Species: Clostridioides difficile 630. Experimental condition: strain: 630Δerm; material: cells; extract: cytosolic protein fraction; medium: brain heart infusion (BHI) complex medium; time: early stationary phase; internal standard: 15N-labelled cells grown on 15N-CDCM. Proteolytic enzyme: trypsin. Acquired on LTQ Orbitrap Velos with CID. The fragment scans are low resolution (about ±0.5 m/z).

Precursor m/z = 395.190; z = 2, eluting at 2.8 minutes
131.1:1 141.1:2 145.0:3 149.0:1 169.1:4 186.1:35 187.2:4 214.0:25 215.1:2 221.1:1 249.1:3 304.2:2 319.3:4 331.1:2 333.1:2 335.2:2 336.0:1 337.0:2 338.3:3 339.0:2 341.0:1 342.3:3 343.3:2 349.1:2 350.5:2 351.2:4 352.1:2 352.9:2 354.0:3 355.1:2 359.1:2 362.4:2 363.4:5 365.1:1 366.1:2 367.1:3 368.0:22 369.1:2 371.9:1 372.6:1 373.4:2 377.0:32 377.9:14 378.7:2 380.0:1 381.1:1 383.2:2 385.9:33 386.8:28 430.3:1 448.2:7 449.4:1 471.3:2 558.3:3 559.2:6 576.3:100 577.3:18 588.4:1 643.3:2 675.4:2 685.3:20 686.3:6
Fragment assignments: 186.1 = a2; 214.0 = b2; 319.3 = y3; 342.3 = b3; 385.9 = precursor-H2O²⁺; 448.2 = y4; 449.4 = y4 13C; 558.3 = y5-H2O; 559.2 = y5-NH3; 576.3 = y5; 577.3 = y5 13C; 643.3 = b6; 675.4 = y6
Best match: NVQEGDK
Chance of being right: 99%
Competing matches: none in contention
Modified residues: none
Chemical formula: C31H52N10O14
Theoretical neutral mass: 788.3664 Da
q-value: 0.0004
Source protein: Proline--tRNA ligase 1 (proS1, Q18CD2)
Location: 384-390
Measured neutral mass: 788.365 Da
Residues the ladder does not order: G5-D6